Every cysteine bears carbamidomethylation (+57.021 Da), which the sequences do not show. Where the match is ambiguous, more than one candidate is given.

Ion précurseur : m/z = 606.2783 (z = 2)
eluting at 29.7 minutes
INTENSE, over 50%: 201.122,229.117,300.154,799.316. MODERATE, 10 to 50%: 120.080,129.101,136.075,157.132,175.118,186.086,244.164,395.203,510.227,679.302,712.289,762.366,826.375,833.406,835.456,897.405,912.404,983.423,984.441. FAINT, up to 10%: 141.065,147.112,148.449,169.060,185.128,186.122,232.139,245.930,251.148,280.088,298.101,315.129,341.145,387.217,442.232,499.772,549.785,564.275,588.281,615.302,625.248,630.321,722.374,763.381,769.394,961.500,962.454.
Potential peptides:
1) DLALSSDDYGR, almost certain, 99%
Monoisotopic mass: 1210.5466 Da
Mass error: -3.8 ppm
Explained intensity: 60%
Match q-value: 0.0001
Source protein: Spectrin alpha chain (spc-1, Q21408)
Location: 292-302
Protein's organism: Caenorhabditis elegans
Precursor neutral mass: 1210.542 Da
Order not shown by the fragments: D1-L2
Fragment ions:
m/z 175.118: y1 +R
m/z 232.139: y2 +G
m/z 395.203: y3 +Y
m/z 510.227: y4 +D
m/z 625.248: y5 +D
m/z 712.289: y6 +S
m/z 799.316: y7 +S
m/z 912.404: y8 +L
m/z 229.117: b2 +DL
m/z 300.154: b3 +A
m/z 201.122: a2
m/z 157.132: internal-LA-CO
m/z 185.128: internal-LA
m/z 136.075: imm Y

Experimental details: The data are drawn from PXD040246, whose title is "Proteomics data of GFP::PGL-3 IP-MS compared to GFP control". Taxon: Caenorhabditis elegans. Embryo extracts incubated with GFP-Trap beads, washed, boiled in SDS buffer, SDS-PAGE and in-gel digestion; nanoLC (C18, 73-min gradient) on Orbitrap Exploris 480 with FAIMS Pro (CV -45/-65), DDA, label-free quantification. Recorded for this sample: material: embryos; treatment: heat stress (26 °C); extract: GFP-Trap immunoprecipitation. For digestion, trypsin was used. The measurements used Orbitrap Exploris 480 as the mass spectrometer and HCD for fragmentation.